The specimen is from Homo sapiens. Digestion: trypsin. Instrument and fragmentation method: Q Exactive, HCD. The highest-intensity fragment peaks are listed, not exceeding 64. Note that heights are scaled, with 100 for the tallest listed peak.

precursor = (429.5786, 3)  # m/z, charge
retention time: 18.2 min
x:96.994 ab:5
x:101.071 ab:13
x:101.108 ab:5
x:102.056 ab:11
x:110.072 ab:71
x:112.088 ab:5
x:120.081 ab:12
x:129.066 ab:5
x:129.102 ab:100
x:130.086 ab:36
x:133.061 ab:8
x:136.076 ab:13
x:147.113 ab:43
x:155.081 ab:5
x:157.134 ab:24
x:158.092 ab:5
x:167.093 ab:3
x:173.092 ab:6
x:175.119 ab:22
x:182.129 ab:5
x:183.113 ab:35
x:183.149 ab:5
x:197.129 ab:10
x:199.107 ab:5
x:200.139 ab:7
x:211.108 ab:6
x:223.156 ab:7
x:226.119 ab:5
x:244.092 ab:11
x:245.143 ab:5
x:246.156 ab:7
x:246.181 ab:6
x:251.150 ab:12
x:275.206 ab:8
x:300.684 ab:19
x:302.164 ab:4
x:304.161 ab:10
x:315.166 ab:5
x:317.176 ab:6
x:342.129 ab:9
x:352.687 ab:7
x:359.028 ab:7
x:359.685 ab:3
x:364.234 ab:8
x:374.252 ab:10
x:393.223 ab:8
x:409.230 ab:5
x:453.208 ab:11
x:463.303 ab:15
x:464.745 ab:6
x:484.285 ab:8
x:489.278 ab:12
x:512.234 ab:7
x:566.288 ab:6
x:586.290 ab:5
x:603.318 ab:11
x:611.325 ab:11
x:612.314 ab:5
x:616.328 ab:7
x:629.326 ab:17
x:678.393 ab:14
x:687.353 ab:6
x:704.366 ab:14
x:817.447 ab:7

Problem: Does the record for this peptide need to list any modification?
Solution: None.

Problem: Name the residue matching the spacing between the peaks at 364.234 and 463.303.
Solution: Gap 99.069: valine (V), residue mass 99.068.

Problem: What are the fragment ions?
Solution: 101.11 immonium K, 102.06 immonium E, 110.07 immonium H, 129.10 y1-H2O, 130.09 y1-NH3, 147.11 y1, 223.16 a2, 251.15 b2, 275.21 y2, 300.68 b5++, 342.13 int PED, 364.23 b3, 463.30 b4, 616.33 y5

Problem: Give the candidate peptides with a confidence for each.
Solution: HLLVHAPEDKK
Probability: 0.99

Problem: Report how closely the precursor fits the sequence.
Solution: Calc. m/z 429.5787, error -0.2 ppm.